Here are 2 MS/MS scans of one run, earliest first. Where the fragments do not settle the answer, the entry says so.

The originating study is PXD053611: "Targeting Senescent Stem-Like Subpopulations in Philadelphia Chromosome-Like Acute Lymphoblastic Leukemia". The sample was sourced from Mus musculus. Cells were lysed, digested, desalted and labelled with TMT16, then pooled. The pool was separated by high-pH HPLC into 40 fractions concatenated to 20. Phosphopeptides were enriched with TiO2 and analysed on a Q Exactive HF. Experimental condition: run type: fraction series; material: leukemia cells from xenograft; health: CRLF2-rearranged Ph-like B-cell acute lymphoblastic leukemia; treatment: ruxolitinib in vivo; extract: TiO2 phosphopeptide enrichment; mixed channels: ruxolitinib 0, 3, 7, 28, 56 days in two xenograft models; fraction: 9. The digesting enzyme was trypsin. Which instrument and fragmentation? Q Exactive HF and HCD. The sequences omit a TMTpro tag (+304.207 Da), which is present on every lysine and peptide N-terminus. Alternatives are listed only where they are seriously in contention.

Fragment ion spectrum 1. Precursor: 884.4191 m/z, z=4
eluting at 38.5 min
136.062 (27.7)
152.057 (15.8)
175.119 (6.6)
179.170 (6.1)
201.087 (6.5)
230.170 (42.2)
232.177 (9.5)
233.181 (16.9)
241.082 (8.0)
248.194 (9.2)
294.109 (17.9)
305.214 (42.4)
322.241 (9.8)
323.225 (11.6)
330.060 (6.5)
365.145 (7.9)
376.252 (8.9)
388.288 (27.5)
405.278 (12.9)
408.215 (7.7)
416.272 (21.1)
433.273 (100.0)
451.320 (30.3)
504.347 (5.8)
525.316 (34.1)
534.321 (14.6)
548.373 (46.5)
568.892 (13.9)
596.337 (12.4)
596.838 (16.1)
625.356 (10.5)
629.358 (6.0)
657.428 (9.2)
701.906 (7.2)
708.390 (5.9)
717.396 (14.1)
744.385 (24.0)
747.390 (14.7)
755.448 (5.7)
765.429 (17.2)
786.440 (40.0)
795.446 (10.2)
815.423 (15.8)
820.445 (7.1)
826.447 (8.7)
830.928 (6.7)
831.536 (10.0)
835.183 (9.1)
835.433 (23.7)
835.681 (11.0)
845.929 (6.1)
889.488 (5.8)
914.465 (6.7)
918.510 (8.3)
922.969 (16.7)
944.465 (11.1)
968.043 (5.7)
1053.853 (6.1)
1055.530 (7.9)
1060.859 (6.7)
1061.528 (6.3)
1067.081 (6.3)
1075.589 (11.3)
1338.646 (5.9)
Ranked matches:
1. QYRRQNQQSSSDS(+79.97)GSSSTSEDERPK with an M+2 precursor: 0.10
2. QYRRQNQQSSS(+79.97)DSGSSSTSEDERPK with an M+2 precursor: 0.10
3. QYRRQNQQSSSDSGS(+79.97)SSTSEDERPK with an M+2 precursor: 0.05
4. QYRRQNQQSSSDSGSS(+79.97)STSEDERPK with an M+2 precursor: 0.05
Marked peaks (first sequence): 305.214 tag ion | 405.278 a1 | 433.273 b1 | 451.320 y1 | 548.373 y2 | 596.337 b2

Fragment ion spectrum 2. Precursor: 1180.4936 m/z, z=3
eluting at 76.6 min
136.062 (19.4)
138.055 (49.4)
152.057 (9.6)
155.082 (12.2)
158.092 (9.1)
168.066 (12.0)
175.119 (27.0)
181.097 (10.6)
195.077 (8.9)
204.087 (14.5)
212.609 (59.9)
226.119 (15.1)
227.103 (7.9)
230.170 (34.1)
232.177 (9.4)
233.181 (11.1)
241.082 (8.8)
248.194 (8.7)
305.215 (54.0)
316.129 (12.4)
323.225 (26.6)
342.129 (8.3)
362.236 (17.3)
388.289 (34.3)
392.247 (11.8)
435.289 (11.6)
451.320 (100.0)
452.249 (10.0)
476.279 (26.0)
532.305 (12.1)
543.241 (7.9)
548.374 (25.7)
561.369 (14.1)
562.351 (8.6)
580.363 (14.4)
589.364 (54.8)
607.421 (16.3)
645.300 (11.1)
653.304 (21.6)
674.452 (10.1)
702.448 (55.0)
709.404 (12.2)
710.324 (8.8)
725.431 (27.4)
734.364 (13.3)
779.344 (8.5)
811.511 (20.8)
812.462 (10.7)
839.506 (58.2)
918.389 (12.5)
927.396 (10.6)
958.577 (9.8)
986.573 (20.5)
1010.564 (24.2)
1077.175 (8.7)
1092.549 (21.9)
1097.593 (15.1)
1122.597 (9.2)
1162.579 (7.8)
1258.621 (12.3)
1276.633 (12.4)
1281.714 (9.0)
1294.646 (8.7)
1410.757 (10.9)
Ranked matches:
1. GQEDS(+79.97)SRGSDNS(+79.97)S(+79.97)YDEALSPTSPGPLSVR: 0.15
2. GQEDS(+79.97)SRGSDNSS(+79.97)Y(+79.97)DEALSPTSPGPLSVR: 0.15
3. GQEDS(+79.97)SRGSDNS(+79.97)SY(+79.97)DEALSPTSPGPLSVR: 0.10
4. GQEDSS(+79.97)RGSDNS(+79.97)S(+79.97)YDEALSPTSPGPLSVR: 0.10
Marked peaks (first sequence): 158.092 y1-NH3 | 175.119 y1 | 305.215 tag ion | 362.236 b1 | 653.304 b10-H3PO4++ | 710.324 b11-H3PO4++ | 725.431 y7 | 734.364 b4 | 812.462 y8 | 1010.564 y10 | 1097.593 y11 | 1281.714 y13 | 1410.757 y14